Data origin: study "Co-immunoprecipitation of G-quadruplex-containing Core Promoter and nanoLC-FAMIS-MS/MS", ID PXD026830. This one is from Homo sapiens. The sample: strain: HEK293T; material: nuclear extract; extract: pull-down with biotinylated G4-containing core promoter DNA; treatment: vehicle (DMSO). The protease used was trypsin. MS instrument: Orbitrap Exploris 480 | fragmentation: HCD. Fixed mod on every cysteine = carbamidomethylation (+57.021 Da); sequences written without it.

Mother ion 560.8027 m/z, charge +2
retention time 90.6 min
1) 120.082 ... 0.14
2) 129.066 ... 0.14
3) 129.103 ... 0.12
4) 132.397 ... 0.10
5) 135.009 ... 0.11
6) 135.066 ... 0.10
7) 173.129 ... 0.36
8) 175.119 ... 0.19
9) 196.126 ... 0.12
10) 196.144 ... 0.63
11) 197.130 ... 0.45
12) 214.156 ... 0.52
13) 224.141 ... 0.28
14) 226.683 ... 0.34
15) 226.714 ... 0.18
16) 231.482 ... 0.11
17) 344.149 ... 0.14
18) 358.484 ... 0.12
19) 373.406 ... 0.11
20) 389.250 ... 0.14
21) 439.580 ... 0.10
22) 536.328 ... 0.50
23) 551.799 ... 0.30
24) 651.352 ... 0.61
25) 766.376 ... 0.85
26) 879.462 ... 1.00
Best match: QIIDDFITR
Certainty: firm, 99%
Next best: n/a
PTMs: none; Mass error: -1.4 ppm; Matched intensity: 60%; Backbone bonds with an ion: 6 of 8; Protein match: DnaJ homolog subfamily C member 16 (DNAJC16, Q9Y2G8); Precursor neutral mass: 1119.591 Da; Residues whose order the peaks leave open: Q1-I2, I7-T8
Fragment ions:
120.082  immonium F
175.119  y1
214.156  a2
224.141  b2-H2O
344.149  int IDD
389.250  y3
536.328  y4
551.799  parent-H2O²⁺
651.352  y5
766.376  y6
879.462  y7